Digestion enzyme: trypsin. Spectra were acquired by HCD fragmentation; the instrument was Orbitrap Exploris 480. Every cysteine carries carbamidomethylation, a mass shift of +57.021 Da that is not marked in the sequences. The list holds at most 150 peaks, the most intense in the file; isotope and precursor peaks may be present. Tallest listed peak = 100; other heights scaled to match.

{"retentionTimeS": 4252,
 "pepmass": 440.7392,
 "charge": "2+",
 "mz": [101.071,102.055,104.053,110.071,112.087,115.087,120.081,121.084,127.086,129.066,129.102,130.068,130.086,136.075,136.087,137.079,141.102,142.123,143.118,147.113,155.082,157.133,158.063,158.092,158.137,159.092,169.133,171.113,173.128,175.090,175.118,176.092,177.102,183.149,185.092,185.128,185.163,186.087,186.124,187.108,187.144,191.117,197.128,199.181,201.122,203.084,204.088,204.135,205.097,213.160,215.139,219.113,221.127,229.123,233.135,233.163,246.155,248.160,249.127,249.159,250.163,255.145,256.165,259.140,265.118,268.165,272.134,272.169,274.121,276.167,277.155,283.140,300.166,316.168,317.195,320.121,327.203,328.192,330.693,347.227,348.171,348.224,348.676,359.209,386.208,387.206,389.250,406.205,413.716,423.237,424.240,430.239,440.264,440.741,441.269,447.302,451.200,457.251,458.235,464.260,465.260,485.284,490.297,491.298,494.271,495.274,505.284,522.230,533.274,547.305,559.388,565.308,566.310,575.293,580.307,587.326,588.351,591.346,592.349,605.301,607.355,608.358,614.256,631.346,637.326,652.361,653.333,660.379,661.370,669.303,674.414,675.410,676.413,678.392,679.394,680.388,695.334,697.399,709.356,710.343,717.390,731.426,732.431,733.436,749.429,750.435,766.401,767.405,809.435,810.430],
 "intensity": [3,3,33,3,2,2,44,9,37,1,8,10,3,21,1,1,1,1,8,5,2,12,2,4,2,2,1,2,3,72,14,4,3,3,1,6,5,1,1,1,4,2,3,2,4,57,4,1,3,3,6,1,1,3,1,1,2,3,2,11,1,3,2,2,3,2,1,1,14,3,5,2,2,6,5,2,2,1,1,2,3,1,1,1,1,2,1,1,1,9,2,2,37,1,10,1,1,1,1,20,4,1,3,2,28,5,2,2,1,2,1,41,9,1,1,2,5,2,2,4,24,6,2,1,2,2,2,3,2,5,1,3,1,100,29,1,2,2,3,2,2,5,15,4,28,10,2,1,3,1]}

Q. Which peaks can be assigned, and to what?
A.
  175.118 y1+
  276.167 y2+
  423.237 y3+
  494.271 y4+
  607.355 y5+
  678.392 y6+
  809.435 y7+
  203.084 b2+
  274.121 b3+
  387.206 b4+
  458.235 b5+
  605.301 b6+
  158.092 y1-NH3+
  259.140 y2-NH3+
  406.205 y3-NH3+
  660.379 y6-H2O+
  661.370 y6-NH3+
  330.693 y6-H2O++
  175.090 a2+
  359.209 a4+
  440.741 prec++
  157.133 int AL-CO
  185.128 int AL
  191.117 int AF-CO
  219.113 int AF
  256.165 int ALA
  316.168 int MAL
  104.053 immonium M
  112.087 immonium R-NH3
  120.081 immonium F
  121.084 immonium F isotope
  158.137 int AL-CO isotope
  176.092 a2+ isotope
  204.088 b2+ isotope
  424.240 y3+ isotope
  495.274 y4+ isotope
  608.358 y5+ isotope
  679.394 y6+ isotope

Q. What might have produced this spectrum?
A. {"AMALAFTR": "98%"}

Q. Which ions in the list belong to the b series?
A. b2, b3, b4, b5 and b6.

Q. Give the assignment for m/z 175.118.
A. m/z 175.118 is labelled y1+, which refers to the last residue (R), charge 1+.

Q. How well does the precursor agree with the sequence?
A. Taking 440.7391 as the calculated m/z, the error equals +0.2 ppm.

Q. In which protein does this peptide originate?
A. Threonine dehydratase catabolic (tdcB1, Q1MBZ1, Rhizobium johnstonii), residues 267 to 274 (not unique: other genes encoding it, 8).